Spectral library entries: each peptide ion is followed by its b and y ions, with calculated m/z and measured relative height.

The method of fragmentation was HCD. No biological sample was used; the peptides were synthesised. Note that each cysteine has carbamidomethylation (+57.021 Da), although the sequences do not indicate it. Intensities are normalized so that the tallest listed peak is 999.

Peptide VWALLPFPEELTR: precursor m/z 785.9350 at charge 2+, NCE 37
175.119 58 y1
276.167 18 y2
286.155 315 b2
357.192 397 b3
372.698 16 y6^2+
389.251 49 y3
470.276 77 b4
494.759 6 y8^2+
518.293 67 y4
583.360 21 b5
647.336 7 y5
744.389 118 y6
891.457 35 y7
988.510 999 y8
1101.594 150 y9
1214.678 72 y10
1285.715 121 y11

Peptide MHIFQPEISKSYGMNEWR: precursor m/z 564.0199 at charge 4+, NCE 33
175.119 999 y1
269.107 662 b2
361.198 583 y2
382.191 897 b3
490.241 170 y3
529.259 473 b4
585.772 116 y9^2+
604.284 424 y4
629.288 398 y10^2+
750.351 98 y12^2+
792.346 343 y6
798.877 107 y13^2+
955.409 164 y7
1042.441 594 y8

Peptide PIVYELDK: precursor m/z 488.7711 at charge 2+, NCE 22
147.113 106 y1
211.144 555 b2
262.140 17 y2
310.213 157 b3
375.224 45 y3
504.266 44 y4
602.318 56 b5
667.330 246 y5
766.398 999 y6
830.429 49 b7
879.482 201 y7

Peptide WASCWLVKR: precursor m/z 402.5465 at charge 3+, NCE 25
175.119 114 y1
201.645 17 y3^2+
258.124 39 b2
258.187 31 y4^2+
303.214 116 y2
345.156 5 b3
351.227 55 y5^2+
402.282 354 y3
431.242 227 y6^2+
474.758 586 y7^2+
505.186 19 b4
510.276 999 y8^2+
515.366 222 y4
691.266 4 b5
701.446 202 y5
861.476 54 y6
948.508 12 y7